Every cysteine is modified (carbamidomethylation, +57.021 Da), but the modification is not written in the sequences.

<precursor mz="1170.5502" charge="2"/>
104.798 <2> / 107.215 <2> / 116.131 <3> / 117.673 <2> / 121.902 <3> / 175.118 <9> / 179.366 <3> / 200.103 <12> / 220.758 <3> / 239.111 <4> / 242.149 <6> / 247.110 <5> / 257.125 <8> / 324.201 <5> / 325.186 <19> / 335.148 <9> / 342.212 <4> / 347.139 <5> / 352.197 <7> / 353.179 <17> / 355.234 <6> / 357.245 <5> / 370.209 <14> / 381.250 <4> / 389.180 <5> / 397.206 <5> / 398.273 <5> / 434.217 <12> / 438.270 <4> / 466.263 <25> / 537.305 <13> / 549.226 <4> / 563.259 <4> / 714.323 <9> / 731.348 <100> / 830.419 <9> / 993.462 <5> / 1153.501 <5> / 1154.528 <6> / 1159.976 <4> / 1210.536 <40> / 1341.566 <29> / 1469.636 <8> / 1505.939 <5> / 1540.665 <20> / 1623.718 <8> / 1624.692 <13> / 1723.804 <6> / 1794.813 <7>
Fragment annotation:
m/z 175.118: y1
m/z 335.148: y2
m/z 434.217: y3
m/z 563.259: y4
m/z 731.348: y6
m/z 830.419: y7
m/z 1153.501: y9
m/z 1210.536: y10
m/z 1341.566: y11
m/z 1469.636: y12
m/z 1540.665: y13
m/z 200.103: b2
m/z 257.125: b3
m/z 370.209: b4
m/z 714.323: y6-17
m/z 239.111: b3-18
m/z 352.197: b4-18
m/z 353.179: b4-17
m/z 466.263: b5-17
m/z 537.305: b6-17
m/z 342.212: a4
m/z 242.149: int(AGL)
m/z 247.110: int(VM(ox))
m/z 347.139: int(M(ox)AQ)
m/z 355.234: int(AGLL)
m/z 397.206: int(VPAE)
Match: QAGLLAVM(ox)AQMGCYVPAEVCR
Certainty: 99%
Mods: oxidation on M8 | Theoretical neutral mass: 2339.0895 Da | Error: -1.5 ppm | Explained intensity: 76% | Bond coverage: 14 of 20 | Order not fixed by the main ion series: Q1-A2, L5-M8, C13-Y14, P16-A17

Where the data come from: The enzyme used for digestion was trypsin. Analysis was carried out on Orbitrap Fusion Lumos.